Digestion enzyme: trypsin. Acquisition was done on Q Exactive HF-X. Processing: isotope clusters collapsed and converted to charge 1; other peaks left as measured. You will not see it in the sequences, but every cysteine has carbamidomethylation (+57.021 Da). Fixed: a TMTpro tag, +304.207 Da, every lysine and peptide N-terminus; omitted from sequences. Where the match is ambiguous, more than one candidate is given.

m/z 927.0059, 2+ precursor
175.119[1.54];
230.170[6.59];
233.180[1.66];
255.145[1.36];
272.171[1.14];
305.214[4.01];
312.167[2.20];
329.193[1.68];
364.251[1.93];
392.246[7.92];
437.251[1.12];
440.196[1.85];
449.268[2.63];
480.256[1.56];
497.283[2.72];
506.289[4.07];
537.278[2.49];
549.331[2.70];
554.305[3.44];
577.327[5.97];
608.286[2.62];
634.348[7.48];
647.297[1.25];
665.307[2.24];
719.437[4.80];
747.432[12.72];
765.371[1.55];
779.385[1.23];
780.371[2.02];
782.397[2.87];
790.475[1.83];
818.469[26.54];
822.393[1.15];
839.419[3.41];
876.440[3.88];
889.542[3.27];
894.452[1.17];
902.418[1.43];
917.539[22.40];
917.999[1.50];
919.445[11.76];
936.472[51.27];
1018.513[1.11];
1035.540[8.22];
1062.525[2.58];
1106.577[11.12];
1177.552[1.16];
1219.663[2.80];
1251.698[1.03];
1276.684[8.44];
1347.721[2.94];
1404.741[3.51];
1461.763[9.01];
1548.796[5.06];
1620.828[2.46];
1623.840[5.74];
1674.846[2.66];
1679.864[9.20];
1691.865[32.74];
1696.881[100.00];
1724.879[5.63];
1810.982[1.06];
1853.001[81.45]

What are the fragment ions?
1853.001 (precursor), 936.472 (y10), 818.469 (b7), 917.539 (b8), 747.432 (b6), 919.445 (y10-NH3), 1106.577 (y12), 1461.763 (y17), 1276.684 (y14), 1035.540 (y11), 392.246 (b1), 634.348 (b5), 577.327 (b4), 719.437 (a6), 506.289 (b3), 305.214 (whole tag), 1404.741 (y16), 554.305 (y6), 839.419 (y9), 889.542 (a8), 1347.721 (y15), 782.397 (y8), 1219.663 (y13), 497.283 (y5), 549.331 (a4), 449.268 (b2), 537.278 (y6-NH3), 312.167 (y3-NH3), 364.251 (a1), 440.196 (PGPMG internal), 790.475 (a7), 329.193 (y3), 480.256 (y5-NH3), 765.371 (y8-NH3), 175.119 (y1), 917.999 (precursor-H2O^2), 255.145 (y2-NH3), 822.393 (y9-NH3), 272.171 (y2), 1018.513 (y11-NH3)

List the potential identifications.
SGGAGLAVPGPMGPAGPR, 0.99

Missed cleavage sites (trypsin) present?
None present.